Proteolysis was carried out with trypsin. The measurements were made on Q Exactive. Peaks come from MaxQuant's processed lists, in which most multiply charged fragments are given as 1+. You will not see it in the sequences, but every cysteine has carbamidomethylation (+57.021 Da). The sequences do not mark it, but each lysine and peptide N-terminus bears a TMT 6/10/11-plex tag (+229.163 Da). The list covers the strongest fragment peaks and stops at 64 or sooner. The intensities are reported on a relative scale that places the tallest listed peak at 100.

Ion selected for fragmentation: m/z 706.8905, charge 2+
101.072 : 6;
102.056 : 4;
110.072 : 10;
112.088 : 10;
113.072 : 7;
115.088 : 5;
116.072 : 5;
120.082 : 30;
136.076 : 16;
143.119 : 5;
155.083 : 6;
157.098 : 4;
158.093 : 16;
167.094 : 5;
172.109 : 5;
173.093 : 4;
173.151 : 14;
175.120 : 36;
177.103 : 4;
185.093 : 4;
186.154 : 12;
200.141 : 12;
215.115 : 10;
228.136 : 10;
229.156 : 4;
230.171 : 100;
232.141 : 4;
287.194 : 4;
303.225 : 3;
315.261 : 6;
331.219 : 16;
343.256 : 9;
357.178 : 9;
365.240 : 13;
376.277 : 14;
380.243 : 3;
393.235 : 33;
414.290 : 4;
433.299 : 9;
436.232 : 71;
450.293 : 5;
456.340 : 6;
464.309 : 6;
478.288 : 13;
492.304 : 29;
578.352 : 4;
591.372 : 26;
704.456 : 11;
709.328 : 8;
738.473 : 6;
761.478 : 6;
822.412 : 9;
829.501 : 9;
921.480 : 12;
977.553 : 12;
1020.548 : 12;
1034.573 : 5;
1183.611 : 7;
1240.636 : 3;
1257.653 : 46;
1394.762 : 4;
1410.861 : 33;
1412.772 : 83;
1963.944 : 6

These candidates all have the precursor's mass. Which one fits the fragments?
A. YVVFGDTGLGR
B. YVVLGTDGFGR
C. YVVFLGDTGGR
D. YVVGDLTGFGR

YVVLGTDGFGR (B). Matched fragment ions of the b and y series: 8 for A, 14 for B, 8 for C and 11 for D.

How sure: 99%
Interpreted peaks: {"112.088": "R-NH3 immonium", "120.082": "F immonium", "136.076": "Y immonium", "158.093": "y1-NH3", "175.120": "y1", "215.115": "y2-NH3", "230.171": "whole tag", "232.141": "y2", "365.240": "a1", "393.235": "b1", "436.232": "y4", "464.309": "a2", "492.304": "b2", "591.372": "b3", "704.456": "b4", "709.328": "y7", "761.478": "b5", "822.412": "y8", "921.480": "y9", "977.553": "b7", "1020.548": "y10", "1034.573": "b8", "1412.772": "p"}